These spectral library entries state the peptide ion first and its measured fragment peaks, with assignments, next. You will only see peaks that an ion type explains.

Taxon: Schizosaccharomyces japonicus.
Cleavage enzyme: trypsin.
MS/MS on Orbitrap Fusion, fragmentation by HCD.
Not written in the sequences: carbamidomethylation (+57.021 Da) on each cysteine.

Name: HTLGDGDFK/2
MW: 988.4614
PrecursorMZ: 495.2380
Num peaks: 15
110.071 43 H immonium
120.080 17 F immonium
129.102 23 y1-H2O
147.113 23 y1
211.118 12 a2
239.114 50 b2
276.170 15 y2-H2O
294.182 100 y2
466.231 15 y4
486.233 68 p-H2O²⁺
638.275 29 y6
678.286 83 b7-H2O
696.296 72 b7
751.362 67 y7
852.409 66 y8
Reliability: firm

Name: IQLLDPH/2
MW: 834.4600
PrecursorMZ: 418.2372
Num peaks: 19
110.071 5 H immonium
156.076 20 y1
214.154 5 a2
225.123 13 b2-NH3
227.175 3 internal LL
229.117 3 internal LD
235.118 40 y2-H2O
242.149 28 b2
253.129 100 y2
342.204 5 internal LLD
352.686 3 y6-H2O²⁺
355.232 7 b3
368.156 11 y3
470.258 4 internal QLLD
481.241 9 y4
594.323 26 y5
704.368 3 y6-H2O
705.358 18 y6-NH3
722.379 6 y6
Reliability: firm

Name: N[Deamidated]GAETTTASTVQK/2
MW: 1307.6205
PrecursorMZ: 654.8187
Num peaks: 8
173.056 27 b2
244.093 22 b3
373.139 26 b4
562.323 24 y5
633.351 53 y6
734.402 52 y7
835.457 37 y8
936.499 100 y9
Reliability: firm

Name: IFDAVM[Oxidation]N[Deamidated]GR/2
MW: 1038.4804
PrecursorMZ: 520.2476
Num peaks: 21
120.080 12 F immonium
175.118 3 y1
232.140 18 y2
233.164 38 a2
261.159 11 b2
334.138 4 internal FDA
347.166 9 y3
376.186 12 b3
430.203 5 y4-CH4SO
447.220 2 b4
463.706 3 y8²⁺
494.202 21 y4
529.272 4 y5-CH4SO
593.270 18 y5
600.308 11 y6-CH4SO
664.309 29 y6
715.336 46 y7-CH4SO
761.326 3 y7-H2O
779.334 100 y7
862.404 15 y8-CH4SO
926.401 41 y8
Reliability: firm

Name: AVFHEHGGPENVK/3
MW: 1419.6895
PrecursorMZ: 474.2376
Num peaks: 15
110.071 7 H immonium
120.080 8 F immonium
129.102 16 y1-H2O
143.118 58 a2
147.113 12 y1
171.113 26 b2
414.178 18 internal FHE
552.264 45 y10²⁺
586.318 14 y5
588.264 11 b11²⁺
625.802 100 y11²⁺
643.347 12 y6
700.366 35 y7
837.423 41 y8
966.466 32 y9
Reliability: firm

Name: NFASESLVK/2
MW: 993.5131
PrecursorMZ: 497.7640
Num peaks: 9
120.080 19 F immonium
129.102 6 y1-H2O
147.113 6 y1
234.124 39 a2
245.091 5 b2-NH3
246.183 6 y2
262.119 13 b2
662.373 57 y6
733.410 100 y7
Reliability: firm